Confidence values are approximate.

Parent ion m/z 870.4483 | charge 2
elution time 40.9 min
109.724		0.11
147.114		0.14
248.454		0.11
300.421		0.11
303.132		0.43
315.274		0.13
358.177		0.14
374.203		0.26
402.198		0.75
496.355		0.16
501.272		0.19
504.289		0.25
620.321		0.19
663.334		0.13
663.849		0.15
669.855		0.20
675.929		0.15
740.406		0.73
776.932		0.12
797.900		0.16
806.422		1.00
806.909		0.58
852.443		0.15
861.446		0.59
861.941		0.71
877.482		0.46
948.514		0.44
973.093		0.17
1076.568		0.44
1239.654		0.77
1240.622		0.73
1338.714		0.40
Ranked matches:
1) STNVVYQAHHVSRNK, probability 99%
Modifications: none | Elemental formula: C74H118N26O23 | Theoretical neutral mass: 1738.8863 Da | Intensity explained: 63% | Protein: Bifunctional 3'-phosphoadenosine 5'-phosphosulfate synthase 2 (PAPSS2, O95340) | Position in protein: 15-29 | Order not fixed by the main ion series: S1-N3, H10-V11, S12-N14
Annotated peaks:
y(1): 147.114
b(3): 303.132
a(4): 374.203
b(4): 402.198
b(5): 501.272
y(4): 504.289
y(10)++: 620.321
y(11)++: 669.855
y(6): 740.406
prec-H2O++: 861.446
prec-NH3++: 861.941
y(7): 877.482
y(8): 948.514
y(9): 1076.568
y(10): 1239.654
y(11): 1338.714

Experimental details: Biological source: Homo sapiens. Conditions of this sample: method: Q Exactive, LC-MS/MS. Peptides were generated by digestion with trypsin. Precursors were fragmented using HCD.